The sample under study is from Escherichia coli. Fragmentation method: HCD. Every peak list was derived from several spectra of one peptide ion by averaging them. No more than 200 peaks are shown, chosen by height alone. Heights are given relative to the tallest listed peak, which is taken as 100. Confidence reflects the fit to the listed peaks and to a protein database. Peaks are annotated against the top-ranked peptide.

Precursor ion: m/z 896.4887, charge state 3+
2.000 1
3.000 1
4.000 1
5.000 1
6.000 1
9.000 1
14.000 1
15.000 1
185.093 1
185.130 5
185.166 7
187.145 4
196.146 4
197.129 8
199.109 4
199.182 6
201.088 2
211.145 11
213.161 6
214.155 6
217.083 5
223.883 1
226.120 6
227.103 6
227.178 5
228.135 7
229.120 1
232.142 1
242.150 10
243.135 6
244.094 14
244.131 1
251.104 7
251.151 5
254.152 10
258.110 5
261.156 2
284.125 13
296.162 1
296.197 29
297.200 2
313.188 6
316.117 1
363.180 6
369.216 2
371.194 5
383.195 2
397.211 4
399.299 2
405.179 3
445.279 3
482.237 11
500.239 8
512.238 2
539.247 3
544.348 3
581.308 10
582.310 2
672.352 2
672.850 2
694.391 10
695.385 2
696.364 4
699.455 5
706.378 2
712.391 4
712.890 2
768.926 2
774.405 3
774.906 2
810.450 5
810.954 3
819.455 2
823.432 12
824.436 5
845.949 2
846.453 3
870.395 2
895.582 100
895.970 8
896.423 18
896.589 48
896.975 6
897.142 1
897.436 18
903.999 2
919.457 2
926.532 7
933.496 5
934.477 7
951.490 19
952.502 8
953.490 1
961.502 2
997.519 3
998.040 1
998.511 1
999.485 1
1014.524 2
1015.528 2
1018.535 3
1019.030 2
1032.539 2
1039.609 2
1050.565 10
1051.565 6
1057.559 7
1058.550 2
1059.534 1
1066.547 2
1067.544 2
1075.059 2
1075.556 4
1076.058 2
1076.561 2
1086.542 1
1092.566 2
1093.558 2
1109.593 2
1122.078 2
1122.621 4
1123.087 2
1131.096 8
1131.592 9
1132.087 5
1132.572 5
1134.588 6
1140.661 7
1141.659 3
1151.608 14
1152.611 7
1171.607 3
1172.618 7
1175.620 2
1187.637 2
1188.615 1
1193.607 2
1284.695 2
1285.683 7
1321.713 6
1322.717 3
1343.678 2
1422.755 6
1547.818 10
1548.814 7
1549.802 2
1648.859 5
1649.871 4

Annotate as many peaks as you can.
232.142 y(2); 482.237 y(4); 581.308 y(5); 694.391 y(6); 823.432 y(7); 951.490 y(8); 1050.565 y(9); 1151.608 y(10); 1321.713 y(12); 1547.818 y(14); 774.405 y(14)++; 1648.859 y(15); 1018.535 y(18)++; 1131.096 y(20)++; 1187.637 y(21)++; 926.532 b(8); 1039.609 b(9); 1140.661 b(10); 712.391 b(13)++; 768.926 b(14)++; 819.455 b(15)++; 933.496 y(8)-H2O; 934.477 y(8)-NH3; 1032.539 y(9)-H2O; 1134.588 y(10)-NH3; 1122.078 y(20)-H2O++; 296.197 b(3)-H2O; 810.450 b(15)-H2O++; 185.166 int(LV-CO); 199.109 int(TP); 199.182 int(LL-CO); 211.145 int(LP); 213.161 int(LV); 226.120 int(PQ); 227.103 int(PE); 227.178 int(LL); 228.135 int(VQ); 243.135 int(EL); 251.104 int(SY); 251.151 int(HL); 258.110 int(QE); 284.125 int(PEG); 363.180 int(PQH); 371.194 int(QEL); 397.211 int(PEGI); 500.239 int(PQHH); 297.200 b(3)-H2O iso1; 582.310 y(5) iso1; 695.385 y(6) iso1; 712.890 b(13)++ iso1; 774.906 y(14)++ iso1; 810.954 b(15)-H2O++ iso1; 824.436 y(7) iso1; 952.502 y(8) iso1; 953.490 y(8) iso2; 1019.030 y(18)++ iso1; 1051.565 y(9) iso1; 1131.592 y(20)++ iso1; 1132.087 y(20)++ iso2; 1132.572 y(20)++ iso3; 1141.659 b(10) iso1; 1152.611 y(10) iso1; 1322.717 y(12) iso1; 1548.814 y(14) iso1; 1549.802 y(14) iso2; 1649.871 y(15) iso1

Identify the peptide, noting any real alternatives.
1. LSLLPQHHLTPEGITVQELVSYGR, probability 0.99

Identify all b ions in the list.
b8, b9, b10, b13, b14 and b15.

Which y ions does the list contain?
y2, y4, y5, y6, y7, y8, y9, y10, y12, y14, y15, y18, y20 and y21.

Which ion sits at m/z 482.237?
The peak at m/z 482.237 comes from y(4), that is, the last 4 residues (SYGR), charge 1+.

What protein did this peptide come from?
Fe(3+) dicitrate transport ATP-binding protein FecE (fecE, P15031), residues 78 to 101.